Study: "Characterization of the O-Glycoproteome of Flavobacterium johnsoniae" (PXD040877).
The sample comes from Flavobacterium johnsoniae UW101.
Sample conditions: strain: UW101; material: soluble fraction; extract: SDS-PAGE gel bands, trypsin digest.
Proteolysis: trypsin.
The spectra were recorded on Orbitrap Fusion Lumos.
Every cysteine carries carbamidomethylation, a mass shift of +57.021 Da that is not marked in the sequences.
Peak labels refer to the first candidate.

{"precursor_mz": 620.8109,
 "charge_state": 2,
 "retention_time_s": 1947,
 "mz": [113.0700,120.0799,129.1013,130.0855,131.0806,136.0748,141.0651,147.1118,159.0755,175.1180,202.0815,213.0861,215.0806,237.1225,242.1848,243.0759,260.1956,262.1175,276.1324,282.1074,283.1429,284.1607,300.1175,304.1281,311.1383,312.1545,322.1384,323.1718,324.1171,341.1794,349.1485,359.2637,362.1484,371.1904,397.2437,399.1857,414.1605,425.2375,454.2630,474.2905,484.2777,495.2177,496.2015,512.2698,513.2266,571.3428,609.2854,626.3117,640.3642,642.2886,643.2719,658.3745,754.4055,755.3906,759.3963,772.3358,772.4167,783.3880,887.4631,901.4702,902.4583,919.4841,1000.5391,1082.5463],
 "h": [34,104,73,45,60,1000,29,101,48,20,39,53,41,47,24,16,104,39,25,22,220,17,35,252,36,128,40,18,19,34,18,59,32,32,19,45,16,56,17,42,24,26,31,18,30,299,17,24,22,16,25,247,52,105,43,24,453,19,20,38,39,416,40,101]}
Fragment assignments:
- 120.0799: immonium F
- 129.1013: y(1)-H2O
- 130.0855: y(1)-NH3
- 131.0806: a(2)
- 136.0748: immonium Y
- 141.0651: b(2)-H2O
- 147.1118: y(1)
- 159.0755: b(2)
- 202.0815: internal NS
- 213.0861: internal PD
- 242.1848: y(2)-H2O
- 260.1956: y(2)
- 262.1175: internal FN
- 282.1074: internal SPD-H2O
- 283.1429: internal YF-CO
- 300.1175: internal SPD
- 304.1281: b(3)-H2O
- 311.1383: internal YF
- 312.1545: internal PDV
- 322.1384: b(3)
- 349.1485: internal FNS
- 359.2637: y(3)
- 399.1857: internal SPDV
- 414.1605: internal NSPD
- 425.2375: internal PDVL
- 474.2905: y(4)
- 571.3428: y(5)
- 640.3642: y(6)-H2O
- 658.3745: y(6)
- 754.4055: y(7)-H2O
- 755.3906: y(7)-NH3
- 772.4167: y(7)
- 901.4702: y(8)-H2O
- 902.4583: y(8)-NH3
- 919.4841: y(8)
- 1082.5463: y(9)
Possible identities:
1. GTYFNSPDVLK (confident)
Modifications: none; Monoisotopic mass: 1239.6136 Da; Error: -5.1 ppm; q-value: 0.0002; From protein: AAA ATPase (Fjoh_3041, A5FFF1); Location: 961-971; Neutral mass: 1239.607 Da; Order taken from the database: G1-T2